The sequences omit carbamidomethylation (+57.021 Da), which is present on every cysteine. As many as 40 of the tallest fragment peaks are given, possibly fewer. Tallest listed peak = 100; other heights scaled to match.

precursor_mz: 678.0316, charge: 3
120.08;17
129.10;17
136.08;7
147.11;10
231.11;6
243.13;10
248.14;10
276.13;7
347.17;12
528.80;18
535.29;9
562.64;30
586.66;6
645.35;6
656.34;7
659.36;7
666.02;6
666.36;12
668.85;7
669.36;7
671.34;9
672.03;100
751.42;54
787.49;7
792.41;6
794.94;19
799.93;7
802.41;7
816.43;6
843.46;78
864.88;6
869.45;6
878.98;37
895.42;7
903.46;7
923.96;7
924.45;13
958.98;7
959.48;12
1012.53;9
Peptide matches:
1. QFAPSPSCEKIEIIATLK, probability 90%
PTMs: only the fixed ones
Formula: C91H150N22O28S
Mass error: +0.9 ppm
Neutral mass: 2031.073 Da
Order taken from the database: Q1-F2, P6-I11, E12-L17
Assigned peaks: y1 147.11; y7 787.49; y13²⁺ 751.42; y14²⁺ 794.94; y15²⁺ 843.46; y15³⁺ 562.64; y16²⁺ 878.98; b2 276.13; b3 347.17; y1-H2O 129.10; a2 248.14; prec-H2O³⁺ 672.03; int IE 243.13; F immonium 120.08

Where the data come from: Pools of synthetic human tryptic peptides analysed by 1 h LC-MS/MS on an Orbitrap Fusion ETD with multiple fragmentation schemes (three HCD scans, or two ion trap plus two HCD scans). Recorded for this sample: run type: standard. Fragmentation by HCD. Sample: chemically synthesised peptides.